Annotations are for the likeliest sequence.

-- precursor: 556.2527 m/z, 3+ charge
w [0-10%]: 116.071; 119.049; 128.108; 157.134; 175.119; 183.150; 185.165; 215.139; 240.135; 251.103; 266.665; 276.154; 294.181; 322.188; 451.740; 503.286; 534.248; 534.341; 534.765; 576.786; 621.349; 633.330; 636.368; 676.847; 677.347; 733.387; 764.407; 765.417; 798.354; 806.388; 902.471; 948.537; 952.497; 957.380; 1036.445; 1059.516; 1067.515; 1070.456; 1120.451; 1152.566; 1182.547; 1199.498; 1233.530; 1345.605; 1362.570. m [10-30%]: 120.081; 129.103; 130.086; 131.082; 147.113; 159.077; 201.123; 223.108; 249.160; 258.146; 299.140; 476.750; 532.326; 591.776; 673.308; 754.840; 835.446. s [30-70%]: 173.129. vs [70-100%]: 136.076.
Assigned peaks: y1 (147.11) | y2 (276.15) | y7 (952.50) | y7++ (476.75) | y8 (1067.52) | y9 (1182.55) | y9++ (591.78) | y10 (1345.61) | y10++ (673.31) | y11++ (754.84) | y12++ (798.35) | b2 (159.08) | y1-H2O (129.10) | y1-NH3 (130.09) | y2-H2O (258.15) | a2 (131.08) | int. SY-CO (223.11) | int. SY (251.10) | imm F (120.08) | imm Y (136.08)
Matches: {"ASYYN(+0.98)DFREMLEK": 0.99}
Error: +1.1 ppm; Intensity explained: 54%; Bonds covered: 8 of 12

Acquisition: Derived from Maribacter sp. MAR_2009_72. Sample details: strain: MAR_2009_72 (DSM 29384); material: cells; medium: HaHa_100V with 0.3 g/L casamino acids; treatment: galactose; dose: 2 g/L; time: harvest at OD600 0.25. Digestion was done with trypsin. Note that the data were acquired on Q Exactive HF with HCD fragmentation.